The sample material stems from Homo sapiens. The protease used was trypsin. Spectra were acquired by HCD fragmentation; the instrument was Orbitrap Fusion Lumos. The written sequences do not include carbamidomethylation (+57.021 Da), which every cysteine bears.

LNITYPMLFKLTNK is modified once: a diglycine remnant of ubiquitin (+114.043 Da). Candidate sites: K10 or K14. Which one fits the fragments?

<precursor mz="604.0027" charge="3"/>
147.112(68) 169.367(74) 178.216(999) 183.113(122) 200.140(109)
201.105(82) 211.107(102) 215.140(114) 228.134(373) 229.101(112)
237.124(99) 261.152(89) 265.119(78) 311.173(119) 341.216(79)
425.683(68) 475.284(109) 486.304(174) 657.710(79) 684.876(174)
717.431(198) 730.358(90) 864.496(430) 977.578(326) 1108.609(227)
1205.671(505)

K10 fits y1 at 147.112 and y4 at 475.284; the alternative, K14, fails to. The modification is placed on K10, which gives LNITYPMLFK(gg)LTNK.

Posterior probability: 99%
Ion assignments: {"y1 +K": 147.112, "y2 +N": 261.152, "y4 +LT": 475.284, "y5 +K(gg)": 717.431, "y6 +F": 864.496, "y7 +L": 977.578, "y8 +M": 1108.609, "y9 +P": 1205.671, "y10^2 +Y": 684.876, "b2 +LN": 228.134, "b3 +I": 341.216, "b2-NH3": 211.107, "a2": 200.140, "internal PM-CO": 201.105, "internal IT": 215.140, "internal PM": 229.101, "internal TY-CO": 237.124, "internal TY": 265.119}